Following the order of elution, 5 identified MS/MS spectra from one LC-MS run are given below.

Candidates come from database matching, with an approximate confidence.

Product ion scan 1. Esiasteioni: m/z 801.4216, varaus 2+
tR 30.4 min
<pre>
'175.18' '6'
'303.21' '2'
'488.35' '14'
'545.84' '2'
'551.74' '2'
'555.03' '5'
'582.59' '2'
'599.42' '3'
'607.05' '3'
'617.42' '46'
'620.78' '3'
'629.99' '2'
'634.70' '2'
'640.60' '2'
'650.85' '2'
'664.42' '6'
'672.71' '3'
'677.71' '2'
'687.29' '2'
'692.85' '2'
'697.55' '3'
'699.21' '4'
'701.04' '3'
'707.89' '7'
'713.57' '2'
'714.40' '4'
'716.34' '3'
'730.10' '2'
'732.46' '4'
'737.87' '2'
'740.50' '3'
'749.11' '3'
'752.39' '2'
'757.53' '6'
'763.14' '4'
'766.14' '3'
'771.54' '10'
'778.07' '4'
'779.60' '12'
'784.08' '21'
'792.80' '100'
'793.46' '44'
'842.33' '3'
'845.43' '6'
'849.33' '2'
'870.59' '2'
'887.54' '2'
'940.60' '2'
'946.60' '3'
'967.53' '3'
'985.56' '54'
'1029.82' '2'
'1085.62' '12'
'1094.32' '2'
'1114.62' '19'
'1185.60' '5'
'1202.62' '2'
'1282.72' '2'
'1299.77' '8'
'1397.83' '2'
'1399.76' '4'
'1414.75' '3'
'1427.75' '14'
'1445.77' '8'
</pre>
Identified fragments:
ion	m/z
y(1)	175.18
y(2)	303.21
y(4)	488.35
y(5)-H2O	599.42
y(5)	617.42
y(6)	732.46
b(7)-NH3	740.50
b(7)	757.53
y(13)^2	766.14
precursor-H2O^2	792.80
y(7)	845.43
b(8)	870.59
b(9)-H2O	967.53
b(9)	985.56
y(9)-NH3	1085.62
b(10)	1114.62
b(11)	1185.60
b(12)-NH3	1282.72
b(12)	1299.77
a(13)	1399.76
y(12)-NH3	1414.75
b(13)	1427.75
Interpretation: AVSNKTRIDEANQR
Estimated confidence: 99%

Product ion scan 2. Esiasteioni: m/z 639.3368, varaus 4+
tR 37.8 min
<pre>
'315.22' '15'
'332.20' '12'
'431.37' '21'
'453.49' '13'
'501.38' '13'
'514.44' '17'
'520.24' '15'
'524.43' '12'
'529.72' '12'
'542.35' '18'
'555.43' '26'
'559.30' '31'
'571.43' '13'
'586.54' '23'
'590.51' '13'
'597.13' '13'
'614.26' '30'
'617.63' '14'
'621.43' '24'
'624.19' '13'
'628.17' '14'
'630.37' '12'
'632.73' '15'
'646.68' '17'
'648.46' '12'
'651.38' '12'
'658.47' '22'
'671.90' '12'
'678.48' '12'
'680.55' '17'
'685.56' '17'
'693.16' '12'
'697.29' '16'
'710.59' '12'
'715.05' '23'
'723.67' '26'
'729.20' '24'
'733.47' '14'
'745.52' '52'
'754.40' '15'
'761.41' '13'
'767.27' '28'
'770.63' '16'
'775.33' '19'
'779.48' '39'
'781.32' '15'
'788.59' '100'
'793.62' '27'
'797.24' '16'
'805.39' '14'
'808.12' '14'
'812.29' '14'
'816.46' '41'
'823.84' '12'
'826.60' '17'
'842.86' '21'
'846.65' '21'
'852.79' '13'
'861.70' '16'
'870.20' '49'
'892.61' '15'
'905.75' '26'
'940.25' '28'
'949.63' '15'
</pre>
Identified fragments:
ion	m/z
y(3)-NH3	315.22
y(3)	332.20
y(4)	431.37
y(5)-NH3	542.35
y(5)	559.30
b(6)	621.43
y(6)	658.47
b(13)^2	680.55
y(7)	745.52
b(15)-H2O^2	779.48
b(15)^2	788.59
y(8)	816.46
b(8)	846.65
b(16)^2	870.20
b(17)^2	905.75
Interpretation: APKRPAPKPEEASSEYASVQVQGK
Estimated confidence: 99%

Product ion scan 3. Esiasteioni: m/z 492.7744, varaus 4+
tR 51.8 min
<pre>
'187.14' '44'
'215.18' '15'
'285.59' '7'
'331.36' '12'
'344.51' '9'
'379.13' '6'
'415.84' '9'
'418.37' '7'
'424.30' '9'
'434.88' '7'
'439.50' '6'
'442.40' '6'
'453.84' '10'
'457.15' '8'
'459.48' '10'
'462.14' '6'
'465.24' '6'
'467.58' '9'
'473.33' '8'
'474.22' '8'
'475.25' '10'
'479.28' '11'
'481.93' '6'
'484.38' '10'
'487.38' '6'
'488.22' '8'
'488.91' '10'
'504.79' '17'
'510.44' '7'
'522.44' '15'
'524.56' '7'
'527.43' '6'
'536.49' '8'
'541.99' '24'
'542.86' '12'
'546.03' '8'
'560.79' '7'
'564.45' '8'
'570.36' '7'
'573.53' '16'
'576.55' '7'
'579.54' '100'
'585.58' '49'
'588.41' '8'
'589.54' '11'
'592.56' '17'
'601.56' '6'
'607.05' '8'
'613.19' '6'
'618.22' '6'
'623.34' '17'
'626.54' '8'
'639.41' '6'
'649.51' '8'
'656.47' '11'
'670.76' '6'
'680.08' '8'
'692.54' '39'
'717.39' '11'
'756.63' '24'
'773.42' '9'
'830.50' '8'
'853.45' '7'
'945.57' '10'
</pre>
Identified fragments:
ion	m/z
a(2)	187.14
b(2)	215.18
y(3)	331.36
b(3)	344.51
y(7)^2	415.84
y(4)-NH3	442.40
y(4)	459.48
y(8)^2	473.33
y(9)^2	541.99
b(5)	585.58
y(5)	588.41
y(10)^2	592.56
y(16)^3	623.34
b(11)^2	626.54
y(12)^2	692.54
y(6)	717.39
y(13)^2	756.63
y(7)	830.50
y(8)	945.57
Interpretation: TIEIKSITHDIEEKGVR
Estimated confidence: 99%

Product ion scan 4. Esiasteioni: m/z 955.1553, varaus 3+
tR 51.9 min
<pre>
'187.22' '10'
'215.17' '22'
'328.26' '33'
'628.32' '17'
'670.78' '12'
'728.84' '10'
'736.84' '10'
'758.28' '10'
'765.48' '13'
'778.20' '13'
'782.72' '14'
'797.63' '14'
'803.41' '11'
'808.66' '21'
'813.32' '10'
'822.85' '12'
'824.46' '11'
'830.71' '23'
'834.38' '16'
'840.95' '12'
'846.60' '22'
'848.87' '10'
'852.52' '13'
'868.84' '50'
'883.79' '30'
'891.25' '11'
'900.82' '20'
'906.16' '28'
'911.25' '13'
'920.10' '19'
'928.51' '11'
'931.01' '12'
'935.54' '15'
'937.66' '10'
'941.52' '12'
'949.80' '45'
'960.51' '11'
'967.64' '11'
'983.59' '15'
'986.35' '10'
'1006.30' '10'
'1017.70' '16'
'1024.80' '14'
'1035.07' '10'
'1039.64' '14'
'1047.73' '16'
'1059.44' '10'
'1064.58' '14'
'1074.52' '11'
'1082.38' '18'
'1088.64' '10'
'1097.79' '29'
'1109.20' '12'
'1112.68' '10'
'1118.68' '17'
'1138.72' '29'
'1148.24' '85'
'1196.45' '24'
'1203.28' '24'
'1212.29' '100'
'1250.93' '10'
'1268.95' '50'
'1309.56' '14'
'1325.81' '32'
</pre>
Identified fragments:
ion	m/z
a(2)	187.22
b(2)	215.17
b(3)	328.26
y(5)	628.32
y(6)	765.48
b(14)^2	778.20
y(14)^2	797.63
y(7)-H2O or b(15)^2	834.38
y(7)	852.52
b(23)^3	868.84
y(23)^3	883.79
y(17)^2	983.59
y(9)	1082.38
y(19)-H2O^2	1088.64
y(19)^2	1097.79
b(20)^2	1118.68
b(10)-NH3	1138.72
y(20)^2	1148.24
y(10)	1196.45
y(21)-H2O^2	1203.28
y(21)^2	1212.29
y(22)^2	1268.95
y(11)	1309.56
Interpretation: TLLIKTVETRDGQVINETSHHDDLE
Estimated confidence: 99%

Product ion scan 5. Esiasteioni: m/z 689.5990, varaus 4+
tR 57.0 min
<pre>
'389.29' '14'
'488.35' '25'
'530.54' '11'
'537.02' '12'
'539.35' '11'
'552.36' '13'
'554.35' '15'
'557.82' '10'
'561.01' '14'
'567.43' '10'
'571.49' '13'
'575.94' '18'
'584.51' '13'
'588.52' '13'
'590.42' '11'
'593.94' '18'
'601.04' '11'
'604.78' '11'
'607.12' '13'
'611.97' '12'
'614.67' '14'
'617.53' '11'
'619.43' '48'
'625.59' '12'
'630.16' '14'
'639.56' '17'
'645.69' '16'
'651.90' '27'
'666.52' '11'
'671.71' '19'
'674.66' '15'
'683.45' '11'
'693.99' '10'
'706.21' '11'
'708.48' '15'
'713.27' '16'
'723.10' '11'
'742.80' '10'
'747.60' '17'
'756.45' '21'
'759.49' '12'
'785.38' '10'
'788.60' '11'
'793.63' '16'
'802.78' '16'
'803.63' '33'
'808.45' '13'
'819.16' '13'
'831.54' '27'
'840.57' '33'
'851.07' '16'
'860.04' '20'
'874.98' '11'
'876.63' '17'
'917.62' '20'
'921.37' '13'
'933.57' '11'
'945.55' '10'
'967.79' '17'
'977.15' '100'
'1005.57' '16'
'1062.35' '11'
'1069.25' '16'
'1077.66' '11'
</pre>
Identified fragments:
ion	m/z
y(3)	389.29
y(4)	488.35
y(5)	619.43
y(13)^2	666.52
b(15)^2 or y(22)^3	756.45
y(7)	803.63
b(17)^2	840.57
b(20)^2	977.15
y(9)	1005.57
b(22)^2	1069.25
Interpretation: M(+15.99)SPASIAAKHGEEVSPAASDLAMVLTR
Estimated confidence: 90%

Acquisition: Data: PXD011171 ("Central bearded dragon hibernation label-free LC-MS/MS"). organism=Pogona vitticeps. The protease used was trypsin. The data come from Orbitrap Fusion Lumos. Expect fragment mass errors of up to 0.5 m/z.